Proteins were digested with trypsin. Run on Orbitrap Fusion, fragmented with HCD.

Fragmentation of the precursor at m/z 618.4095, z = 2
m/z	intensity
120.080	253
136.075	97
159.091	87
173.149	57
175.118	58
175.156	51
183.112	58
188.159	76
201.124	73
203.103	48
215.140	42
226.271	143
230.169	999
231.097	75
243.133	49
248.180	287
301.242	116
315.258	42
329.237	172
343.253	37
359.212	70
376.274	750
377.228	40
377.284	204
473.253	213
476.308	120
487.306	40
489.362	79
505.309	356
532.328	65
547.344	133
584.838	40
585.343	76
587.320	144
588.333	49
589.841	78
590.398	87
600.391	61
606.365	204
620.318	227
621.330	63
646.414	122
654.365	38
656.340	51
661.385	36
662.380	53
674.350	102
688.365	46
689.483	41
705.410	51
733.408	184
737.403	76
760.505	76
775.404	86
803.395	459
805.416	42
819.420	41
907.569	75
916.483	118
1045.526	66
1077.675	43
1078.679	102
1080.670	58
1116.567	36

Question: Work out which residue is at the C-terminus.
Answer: Lysine (K)

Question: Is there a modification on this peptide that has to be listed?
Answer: Yes: a TMT 6/10/11-plex tag on the N-terminus and a TMT 6/10/11-plex tag on K7.

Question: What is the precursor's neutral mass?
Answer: By the relation M = (m/z − 1.00728) × 2, M is 1234.804 Da.

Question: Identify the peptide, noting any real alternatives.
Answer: [TMT6plex]-VFAVITK[TMT6plex]
Probability correct: 95%

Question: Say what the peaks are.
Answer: 120.08 imm. F; 230.17 cleaved tag; 301.24 a1; 329.24 b1; 376.27 y1; 476.31 b2; 547.34 b3; 590.40 y3; 646.41 b4; 689.48 y4; 760.51 y5; 907.57 y6

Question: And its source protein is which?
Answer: F-box only protein 9 (FBXO9, Q9UK97), residues 351 to 357.

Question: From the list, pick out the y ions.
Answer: y1, y3, y4, y5 and y6.